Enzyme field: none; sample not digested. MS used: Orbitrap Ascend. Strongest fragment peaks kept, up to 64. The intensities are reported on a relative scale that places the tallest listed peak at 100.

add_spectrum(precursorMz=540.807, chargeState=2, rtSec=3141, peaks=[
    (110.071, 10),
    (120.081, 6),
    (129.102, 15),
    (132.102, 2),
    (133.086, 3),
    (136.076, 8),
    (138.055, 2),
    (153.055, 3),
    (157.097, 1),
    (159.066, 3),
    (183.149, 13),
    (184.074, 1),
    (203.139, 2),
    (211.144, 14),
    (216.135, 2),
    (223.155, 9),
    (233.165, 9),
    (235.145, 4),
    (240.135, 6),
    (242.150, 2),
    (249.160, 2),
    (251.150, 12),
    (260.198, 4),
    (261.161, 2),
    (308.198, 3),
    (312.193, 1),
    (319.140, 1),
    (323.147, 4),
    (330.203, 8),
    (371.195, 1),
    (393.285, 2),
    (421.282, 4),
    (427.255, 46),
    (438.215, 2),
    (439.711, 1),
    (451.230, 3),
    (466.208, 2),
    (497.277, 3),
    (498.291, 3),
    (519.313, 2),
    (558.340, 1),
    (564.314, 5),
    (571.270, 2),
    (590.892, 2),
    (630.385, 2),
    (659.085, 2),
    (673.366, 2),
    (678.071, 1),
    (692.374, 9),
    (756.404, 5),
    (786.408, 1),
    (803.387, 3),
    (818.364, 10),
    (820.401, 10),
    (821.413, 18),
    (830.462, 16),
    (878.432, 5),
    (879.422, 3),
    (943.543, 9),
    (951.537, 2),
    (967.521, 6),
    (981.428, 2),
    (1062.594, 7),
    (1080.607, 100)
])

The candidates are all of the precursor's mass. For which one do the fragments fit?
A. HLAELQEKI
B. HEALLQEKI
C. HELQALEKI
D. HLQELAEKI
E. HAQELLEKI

A, sequence HLAELQEKI.

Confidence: 99%
Peak annotations:
110.071 → immonium H
132.102 → y1
223.155 → a2
251.150 → b2
260.198 → y2
371.195 → ELQ internal
427.255 → LAEL internal
451.230 → b4
564.314 → b5
630.385 → y5
692.374 → b6
821.413 → b7
830.462 → y7
943.543 → y8
1080.607 → precursor